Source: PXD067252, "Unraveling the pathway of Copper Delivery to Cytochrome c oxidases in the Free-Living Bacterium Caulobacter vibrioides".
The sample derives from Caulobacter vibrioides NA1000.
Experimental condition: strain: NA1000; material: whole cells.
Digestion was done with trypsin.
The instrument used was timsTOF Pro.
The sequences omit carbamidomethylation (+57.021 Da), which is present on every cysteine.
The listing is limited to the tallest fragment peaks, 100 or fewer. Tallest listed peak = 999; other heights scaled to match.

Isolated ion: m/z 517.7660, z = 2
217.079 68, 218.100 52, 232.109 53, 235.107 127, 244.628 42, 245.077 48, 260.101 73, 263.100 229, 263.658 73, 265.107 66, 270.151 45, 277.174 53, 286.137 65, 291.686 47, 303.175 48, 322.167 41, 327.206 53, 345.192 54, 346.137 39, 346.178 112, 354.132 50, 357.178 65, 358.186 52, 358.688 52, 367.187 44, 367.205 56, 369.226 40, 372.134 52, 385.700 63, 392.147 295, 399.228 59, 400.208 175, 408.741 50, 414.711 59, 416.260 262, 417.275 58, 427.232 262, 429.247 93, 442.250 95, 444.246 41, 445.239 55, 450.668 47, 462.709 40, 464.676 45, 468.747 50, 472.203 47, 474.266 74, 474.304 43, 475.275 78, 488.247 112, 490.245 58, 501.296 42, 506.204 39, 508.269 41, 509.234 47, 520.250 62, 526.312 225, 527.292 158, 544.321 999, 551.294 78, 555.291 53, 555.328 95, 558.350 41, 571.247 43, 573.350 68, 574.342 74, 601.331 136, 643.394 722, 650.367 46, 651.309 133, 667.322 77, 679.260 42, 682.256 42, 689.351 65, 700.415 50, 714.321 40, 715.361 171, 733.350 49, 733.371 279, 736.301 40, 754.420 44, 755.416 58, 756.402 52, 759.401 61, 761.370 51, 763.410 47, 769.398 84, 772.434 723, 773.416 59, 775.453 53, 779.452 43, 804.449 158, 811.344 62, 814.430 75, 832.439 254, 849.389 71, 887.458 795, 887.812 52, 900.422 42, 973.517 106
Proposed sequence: FDQ(deam)VQLQR (near certain)
Modified residues: deamidation on Q3
Monoisotopic mass: 1033.5193 Da
Error: -1.7 ppm
Explained intensity: 45%
Taxon: Caulobacter vibrioides
Precursor neutral mass: 1033.517 Da
Matched peaks:
303.175 → y2
416.260 → y3
544.321 → y4
643.394 → y5
772.434 → y6
887.458 → y7
263.100 → b2
392.147 → b3
399.228 → y3-NH3
526.312 → y4-H2O
527.292 → y4-NH3
755.416 → y6-NH3
235.107 → a2
245.077 → int DQ(deam)
357.178 → int Q(deam)VQ
472.203 → int DQ(deam)VQ